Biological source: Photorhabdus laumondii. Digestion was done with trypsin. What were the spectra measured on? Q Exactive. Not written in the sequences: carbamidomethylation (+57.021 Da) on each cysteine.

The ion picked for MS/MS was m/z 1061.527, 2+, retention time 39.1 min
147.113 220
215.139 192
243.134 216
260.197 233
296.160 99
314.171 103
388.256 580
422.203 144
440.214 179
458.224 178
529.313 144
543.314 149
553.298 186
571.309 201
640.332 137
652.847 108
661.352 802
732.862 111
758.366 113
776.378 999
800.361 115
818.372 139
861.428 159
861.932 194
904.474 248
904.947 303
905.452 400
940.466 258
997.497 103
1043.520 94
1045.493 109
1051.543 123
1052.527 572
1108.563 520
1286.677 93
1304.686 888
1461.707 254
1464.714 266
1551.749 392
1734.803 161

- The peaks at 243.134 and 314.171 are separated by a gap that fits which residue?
  They sit 71.037 apart, and that matches alanine (A) (residue mass 71.037).

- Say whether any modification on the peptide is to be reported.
  Yes, the peptide bears deamidation on N14.

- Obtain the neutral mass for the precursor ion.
  2121.039 Da, the result of (m/z minus 1.00728) times 2.

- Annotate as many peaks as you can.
  147.11 y1 +K; 260.20 y2 +I; 388.26 y4 +GA; 661.35 y7 +GTD; 776.38 y8 +N(+0.98); 904.47 y9 +K; 1051.54 y10 +F; 1108.56 y11 +G; 1304.69 y13 +PV; 652.85 y13²⁺; 1464.71 y14 +C; 732.86 y14²⁺; 1551.75 y15 +S; 861.43 y17²⁺ +GL; 904.95 y18²⁺ +S; 940.47 y19²⁺ +A; 243.13 b2 +EL; 314.17 b3 +A; 458.22 b5 +SG; 571.31 b6 +L; 818.37 b8 +SC; 1461.71 b14; 1734.80 b17 +GTD; 758.37 y8-H2O; 1286.68 y13-H2O; 296.16 b3-H2O; 440.21 b5-H2O; 553.30 b6-H2O; 640.33 b7-H2O; 800.36 b8-H2O; 215.14 a2; 543.31 a6; 1052.53 parent-H2O²⁺; 529.31 PVGFK internal; 861.93 y17²⁺ M+1; 905.45 y18²⁺ M+1

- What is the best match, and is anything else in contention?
  ELASGLSCPVGFKN(+0.98)GTDGAIK [99%]

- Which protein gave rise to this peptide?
  Phospho-2-dehydro-3-deoxyheptonate aldolase (aroG, A0A6L9JM44), residues 174 to 194.

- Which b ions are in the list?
  b2, b3, b5, b6, b8, b14 and b17.